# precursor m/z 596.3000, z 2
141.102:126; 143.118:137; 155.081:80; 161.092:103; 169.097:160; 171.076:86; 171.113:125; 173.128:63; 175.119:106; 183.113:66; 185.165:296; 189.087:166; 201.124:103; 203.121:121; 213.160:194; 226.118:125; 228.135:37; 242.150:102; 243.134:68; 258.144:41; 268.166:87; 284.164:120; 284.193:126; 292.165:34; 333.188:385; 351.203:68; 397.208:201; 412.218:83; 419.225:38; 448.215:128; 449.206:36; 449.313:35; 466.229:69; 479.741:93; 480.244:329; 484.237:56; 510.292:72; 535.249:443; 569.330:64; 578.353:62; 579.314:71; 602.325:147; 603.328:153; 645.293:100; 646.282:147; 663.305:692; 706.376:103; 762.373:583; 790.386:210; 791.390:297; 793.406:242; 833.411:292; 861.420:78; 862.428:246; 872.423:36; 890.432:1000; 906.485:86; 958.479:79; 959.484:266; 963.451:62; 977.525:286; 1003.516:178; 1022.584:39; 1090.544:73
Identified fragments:
* 175.119 = y1
* 333.188 = y3
* 448.215 = y4
* 535.249 = y5
* 663.305 = y6
* 762.373 = y7
* 833.411 = y8
* 890.432 = y9
* 1003.516 = y10
* 1090.544 = y11
* 189.087 = b2
* 645.293 = y6-H2O
* 646.282 = y6-NH3
* 872.423 = y9-H2O
* 171.076 = b2-H2O
* 412.218 = b5-H2O
* 161.092 = a2
* 143.118 = internal-LG-CO
* 171.113 = internal-LG
* 173.128 = internal-SL-CO
* 183.113 = internal-SL-H2O
* 201.124 = internal-SL
* 228.135 = internal-VQ
* 242.150 = internal-LGA
* 258.144 = internal-SLG
Call: TSLGAVQSDTGR (firm)
Modified residues: none; Share of listed intensity explained: 51%; Cleavages seen: 10 of 11; Source protein: Mucosal addressin cell adhesion molecule 1 (MADCAM1, Q13477); Species: Homo sapiens; Precursor neutral mass: 1190.585 Da; Order not fixed by the main ion series: T10-G11

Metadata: The sample originates from Homo sapiens. Method used for fragmentation: HCD.